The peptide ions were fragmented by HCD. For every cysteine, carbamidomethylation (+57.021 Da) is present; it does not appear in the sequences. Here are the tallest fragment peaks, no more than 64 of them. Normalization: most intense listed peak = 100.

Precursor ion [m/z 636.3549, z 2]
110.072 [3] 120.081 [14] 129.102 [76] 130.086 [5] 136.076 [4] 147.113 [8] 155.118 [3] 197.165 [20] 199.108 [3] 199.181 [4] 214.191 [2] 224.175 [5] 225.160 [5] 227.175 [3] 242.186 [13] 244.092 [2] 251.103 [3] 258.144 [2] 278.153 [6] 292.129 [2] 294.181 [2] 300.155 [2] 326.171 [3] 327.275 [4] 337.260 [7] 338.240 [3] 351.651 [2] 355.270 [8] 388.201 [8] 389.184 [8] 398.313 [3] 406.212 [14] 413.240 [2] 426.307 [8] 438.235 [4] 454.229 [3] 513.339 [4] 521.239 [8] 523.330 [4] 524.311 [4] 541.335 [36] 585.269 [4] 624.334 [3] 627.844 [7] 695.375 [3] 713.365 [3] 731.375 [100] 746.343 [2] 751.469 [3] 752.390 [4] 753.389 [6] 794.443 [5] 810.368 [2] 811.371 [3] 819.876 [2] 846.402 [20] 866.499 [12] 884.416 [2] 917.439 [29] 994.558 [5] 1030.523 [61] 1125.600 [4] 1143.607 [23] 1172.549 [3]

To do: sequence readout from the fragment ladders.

The precursor is at m/z 636.3549, its charge is 2+, and its neutral mass is 1270.695 Da.

The y series is read from the C-terminus and starts from water plus a proton (19.018):
y1 147.113: +128.095 = K
y2 278.153: +131.040 = M
y3 406.212: +128.059 = Q
y4 521.239: +115.027 = D
y6 731.375: +210.136 = a gap consistent with L/I + P
y7 846.402: +115.027 = D
y8 917.439: +71.037 = A
y9 1030.523: +113.084 = L/I
y10 1143.607: +113.084 = L/I
Gap between the last y ion and the whole peptide (MH+): 128.10 = K

b series (read from the N-terminus; start 1.007, a proton):
b2 242.186: +241.179 = a gap consistent with K + L/I
b3 355.270: +113.084 = L/I
b4 426.307: +71.037 = A
b5 541.335: +115.028 = D
b7 751.469: +210.134 = a gap consistent with L/I + P
b8 866.499: +115.030 = D
b9 994.558: +128.059 = Q
b10 1125.600: +131.042 = M
From the last b ion to the whole peptide (MH+ - H2O): 128.09 = K

Together the steps give KLLAD[210.134]DQMK, with each open stretch written as its mass. Leu and Ile weigh the same, so both are written L.

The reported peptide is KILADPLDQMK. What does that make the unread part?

Gap 210.134 -> PL (210.137)
Peptide mass: 1270.696 Da (calculated).

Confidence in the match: confident, 99%
Annotation:
- 129.102: y1-H2O
- 130.086: y1-NH3
- 147.113: y1
- 199.181: IL-CO internal
- 214.191: a2
- 224.175: b2-H2O
- 225.160: b2-NH3
- 227.175: IL internal
- 242.186: b2
- 244.092: DQ internal
- 278.153: y2
- 300.155: LAD internal
- 326.171: DPL internal
- 327.275: a3
- 337.260: b3-H2O
- 338.240: b3-NH3
- 355.270: b3
- 388.201: y3-H2O
- 389.184: y3-NH3
- 398.313: a4
- 406.212: y3
- 413.240: ILAD internal
- 426.307: b4
- 454.229: PLDQ internal
- 513.339: a5
- 521.239: y4
- 524.311: b5-NH3
- 541.335: b5
- 585.269: PLDQM internal
- 627.844: precursor-NH3 2+
- 713.365: y6-H2O
- 731.375: y6
- 751.469: b7
- 846.402: y7
- 866.499: b8
- 917.439: y8
- 994.558: b9
- 1030.523: y9
- 1125.600: b10
- 1143.607: y10